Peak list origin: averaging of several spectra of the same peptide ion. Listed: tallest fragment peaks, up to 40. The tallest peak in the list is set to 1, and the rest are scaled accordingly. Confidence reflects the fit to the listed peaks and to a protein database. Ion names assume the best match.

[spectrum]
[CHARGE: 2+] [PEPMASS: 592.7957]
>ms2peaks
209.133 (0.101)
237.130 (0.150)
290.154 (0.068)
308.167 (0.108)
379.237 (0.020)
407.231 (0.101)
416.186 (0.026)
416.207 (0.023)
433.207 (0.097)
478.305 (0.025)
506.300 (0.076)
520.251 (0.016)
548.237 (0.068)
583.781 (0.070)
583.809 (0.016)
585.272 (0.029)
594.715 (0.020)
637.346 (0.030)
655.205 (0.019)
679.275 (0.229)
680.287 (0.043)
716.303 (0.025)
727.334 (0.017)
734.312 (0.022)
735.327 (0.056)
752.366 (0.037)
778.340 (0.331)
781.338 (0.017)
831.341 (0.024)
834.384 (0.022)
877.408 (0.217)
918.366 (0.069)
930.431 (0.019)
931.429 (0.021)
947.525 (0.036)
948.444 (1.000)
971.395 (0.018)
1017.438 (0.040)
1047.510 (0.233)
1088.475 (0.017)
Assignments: a(2) 209.13, b(2) 237.13, b(3)-H2O 290.15, b(3) 308.17, a(4) 379.24, b(4) 407.23, y(4)-NH3 416.19, y(4) 433.21, a(5) 478.31, b(5) 506.30, y(5) 548.24, precursor-H2O++ 583.78, b(6) 637.35, y(6) 679.28, y(6) iso1 680.29, b(7) 752.37, y(7) 778.34, y(8) 877.41, y(9)-H2O 930.43, y(9)-NH3 931.43, y(9) 948.44, y(10) 1047.51
Putative IDs:
#1 HVAVVMDGNSR (prob. 99%)
Modifications: none
Chemical formula: C48H81N17O16S
Theoretical neutral mass: 1183.5768 Da
Backbone bonds with an ion: 7 of 10
Order not shown by the fragments: G8-R11

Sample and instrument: Sample origin: Zea mays. Peptides were fragmented with CID.